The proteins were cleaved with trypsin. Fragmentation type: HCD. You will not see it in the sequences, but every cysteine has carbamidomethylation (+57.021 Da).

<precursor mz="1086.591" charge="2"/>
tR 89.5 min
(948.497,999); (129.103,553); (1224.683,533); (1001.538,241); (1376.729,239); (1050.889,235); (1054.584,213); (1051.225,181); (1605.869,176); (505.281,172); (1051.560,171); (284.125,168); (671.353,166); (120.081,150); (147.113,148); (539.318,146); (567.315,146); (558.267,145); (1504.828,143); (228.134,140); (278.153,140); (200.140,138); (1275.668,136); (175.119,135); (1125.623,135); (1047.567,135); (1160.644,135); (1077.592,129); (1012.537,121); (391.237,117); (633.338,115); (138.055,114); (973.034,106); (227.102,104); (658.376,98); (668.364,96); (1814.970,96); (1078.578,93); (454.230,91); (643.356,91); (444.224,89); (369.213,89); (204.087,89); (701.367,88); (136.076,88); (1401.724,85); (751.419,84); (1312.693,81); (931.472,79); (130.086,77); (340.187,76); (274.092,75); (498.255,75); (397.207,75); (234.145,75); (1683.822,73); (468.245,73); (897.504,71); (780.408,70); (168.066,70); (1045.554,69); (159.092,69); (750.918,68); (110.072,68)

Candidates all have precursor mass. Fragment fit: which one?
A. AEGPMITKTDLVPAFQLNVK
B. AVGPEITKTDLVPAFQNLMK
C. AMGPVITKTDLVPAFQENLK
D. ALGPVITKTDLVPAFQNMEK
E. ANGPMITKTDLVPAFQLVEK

The peptide is AVGPEITKTDLVPAFQNLMK (B).

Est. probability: 99%
Peak identities: 120.081 immonium F, 129.103 y1-18, 130.086 y1-17, 147.113 y1, 200.140 a3, 227.102 int PE, 228.134 b3, 278.153 y2, 284.125 int GPE, 340.187 int PEI, 391.237 y3, 397.207 int GPEI, 444.224 int PAFQ, 454.230 b5, 498.255 b10-17^2, 505.281 y4, 539.318 a6, 558.267 int PAFQN, 567.315 b6, 633.338 y5, 668.364 b7, 671.353 int PAFQNL, 780.408 y6, 897.504 b9, 931.472 y8-17, 948.497 y8, 973.034 y17^2, 1001.538 y18^2, 1012.537 b10, 1047.567 y9, 1077.592 parent-18^2, 1125.623 b11, 1160.644 y10, 1224.683 b12, 1275.668 y11, 1376.729 y12, 1504.828 y13, 1605.869 y14